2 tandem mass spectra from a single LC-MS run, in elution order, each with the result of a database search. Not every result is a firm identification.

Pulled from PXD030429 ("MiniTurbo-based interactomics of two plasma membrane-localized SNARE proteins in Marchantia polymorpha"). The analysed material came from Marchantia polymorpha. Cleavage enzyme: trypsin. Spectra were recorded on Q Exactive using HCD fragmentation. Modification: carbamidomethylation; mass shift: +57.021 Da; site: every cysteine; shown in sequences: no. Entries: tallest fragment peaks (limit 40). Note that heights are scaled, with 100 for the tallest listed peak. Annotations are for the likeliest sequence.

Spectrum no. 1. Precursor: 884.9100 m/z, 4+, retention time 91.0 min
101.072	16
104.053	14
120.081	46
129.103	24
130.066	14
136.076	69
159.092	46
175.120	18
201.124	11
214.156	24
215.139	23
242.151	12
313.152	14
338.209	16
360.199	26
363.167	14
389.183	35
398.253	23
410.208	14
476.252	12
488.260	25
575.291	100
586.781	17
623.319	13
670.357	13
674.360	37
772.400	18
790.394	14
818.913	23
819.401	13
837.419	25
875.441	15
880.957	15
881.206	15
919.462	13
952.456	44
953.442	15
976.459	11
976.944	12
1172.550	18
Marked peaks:
  175.12 y1
  360.20 y3
  488.26 y4
  575.29 y5
  674.36 y6
  837.42 y7
  952.46 y8
  772.40 b8
  919.46 b9
  976.46 b20++
  819.40 y7-H2O
  410.21 y7-H2O++
  101.07 imm(Q)
  104.05 imm(M)
  120.08 imm(F)
  136.08 imm(Y)
  159.09 imm(W)
Interpretation: GKGMVDALFQGATGM(+15.99)GTQNAIMNSWDYVSQGQR picked at isotope +2 (30%); or GKGMVDALFQGATGM(+15.99)GTQNAIMN(+0.98)SWDYVSQGQR picked at isotope +1 (25%); or GKGMVDALFQGATGM(+15.99)GTQN(+0.98)AIMNSWDYVSQGQR picked at isotope +1 (20%); or GKGMVDALFQGATGM(+15.99)GTQ(+0.98)NAIMNSWDYVSQGQR picked at isotope +1 (5%); or something unlisted (20%)

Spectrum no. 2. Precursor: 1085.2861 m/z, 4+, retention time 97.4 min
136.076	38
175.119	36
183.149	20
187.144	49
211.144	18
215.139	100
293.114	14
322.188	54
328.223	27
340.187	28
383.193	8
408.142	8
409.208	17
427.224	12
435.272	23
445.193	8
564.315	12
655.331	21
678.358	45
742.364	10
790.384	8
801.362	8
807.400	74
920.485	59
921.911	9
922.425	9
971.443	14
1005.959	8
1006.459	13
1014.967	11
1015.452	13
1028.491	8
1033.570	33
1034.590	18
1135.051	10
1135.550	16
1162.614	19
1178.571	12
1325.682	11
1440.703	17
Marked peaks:
  175.12 y1
  322.19 y2
  435.27 y3
  564.32 y4
  678.36 y5
  807.40 y6
  920.49 y7
  1033.57 y8
  1162.61 y9
  1325.68 y10
  1440.70 y11
  215.14 b2
  328.22 b3
  1028.49 b19++
  1135.05 b21++
  1178.57 b22++
  187.14 a2
  183.15 internal LP-CO
  211.14 internal LP
  293.11 internal YE
  340.19 internal PIE
  408.14 internal DYE
  445.19 internal ESLD
  655.33 internal PIESLD
  136.08 imm(Y)
  1135.55 b21++ M+1
Interpretation: TLLPDANYSVEQHQAM(+15.99)IGANVSPIESLDYELIENELFR picked at isotope +3 (85%); or something unlisted (15%)
Molecular formula: C191H296N48O65S; Monoisotopic mass: 4334.1053 Da; Share of listed intensity explained: 83%; Bonds covered: 16 of 37